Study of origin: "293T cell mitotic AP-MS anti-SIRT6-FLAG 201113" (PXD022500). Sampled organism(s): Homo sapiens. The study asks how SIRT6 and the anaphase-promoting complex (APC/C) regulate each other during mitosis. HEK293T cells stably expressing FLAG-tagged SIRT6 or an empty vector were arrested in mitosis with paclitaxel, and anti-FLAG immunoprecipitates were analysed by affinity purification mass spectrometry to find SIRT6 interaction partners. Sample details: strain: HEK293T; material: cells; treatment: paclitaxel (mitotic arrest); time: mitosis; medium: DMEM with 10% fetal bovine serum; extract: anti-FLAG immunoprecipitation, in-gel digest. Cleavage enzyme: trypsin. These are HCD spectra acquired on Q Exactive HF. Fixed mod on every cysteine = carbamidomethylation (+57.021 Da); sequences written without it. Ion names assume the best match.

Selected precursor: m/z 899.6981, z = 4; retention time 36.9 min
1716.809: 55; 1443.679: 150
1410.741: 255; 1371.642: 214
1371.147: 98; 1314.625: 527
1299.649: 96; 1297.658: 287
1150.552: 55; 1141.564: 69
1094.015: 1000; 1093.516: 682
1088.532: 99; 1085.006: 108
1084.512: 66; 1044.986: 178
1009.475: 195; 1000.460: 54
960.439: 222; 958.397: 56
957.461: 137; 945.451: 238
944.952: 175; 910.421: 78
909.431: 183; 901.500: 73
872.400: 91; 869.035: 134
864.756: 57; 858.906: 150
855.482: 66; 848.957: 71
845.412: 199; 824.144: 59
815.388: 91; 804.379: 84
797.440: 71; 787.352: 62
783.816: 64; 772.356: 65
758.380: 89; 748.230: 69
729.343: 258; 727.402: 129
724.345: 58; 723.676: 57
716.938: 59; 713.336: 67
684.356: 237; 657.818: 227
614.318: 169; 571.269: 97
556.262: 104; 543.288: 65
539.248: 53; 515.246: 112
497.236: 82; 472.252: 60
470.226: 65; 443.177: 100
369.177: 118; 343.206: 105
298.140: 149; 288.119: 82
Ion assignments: 288.119 [internal SEA], 298.140 [internal PAE], 343.206 [y(3)], 369.177 [internal PAEA], 443.177 [internal PSEE], 470.226 [internal PEKD], 472.252 [y(4)], 497.236 [b(6)-H2O], 515.246 [b(6)], 543.288 [y(5)], 556.262 [internal PSEEL], 614.318 [b(7)], 657.818 [y(13)(2+)], 713.336 [y(14)-H2O(2+)], 727.402 [b(8)], 729.343 [y(22)(3+)], 758.380 [y(8)], 815.388 [y(16)(2+)], 845.412 [y(9)], 855.482 [b(9)], 858.906 [y(17)(2+)], 909.431 [y(18)(2+)], 944.952 [y(19)(2+)], 945.451 [y(19)(2+) isotope], 960.439 [y(10)], 1000.460 [y(20)-H2O(2+)], 1009.475 [y(20)(2+)], 1044.986 [y(21)(2+)], 1084.512 [y(22)-H2O(2+)], 1085.006 [y(22)-NH3(2+)], 1088.532 [y(11)], 1093.516 [y(22)(2+)], 1094.015 [y(22)(2+) isotope], 1141.564 [b(23)(2+)], 1297.658 [b(13)], 1314.625 [y(13)], 1371.147 [y(27)(2+)], 1371.642 [y(27)(2+) isotope], 1410.741 [b(14)], 1443.679 [y(14)], 1716.809 [y(17)]
First choice: GVSEAAVLKPSEELPAEATSSVEPEKDSGSAAEAPR - 99%
Mods: none; Formula: C151H247N41O60; Calculated mass: 3594.7537 Da; Bonds covered: 21 of 35; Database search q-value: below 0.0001; Protein's organism: Homo sapiens; Residues whose order the peaks leave open: G1-A6, P10-E13, S21-V22, P24-E25, G29-A31, A34-R36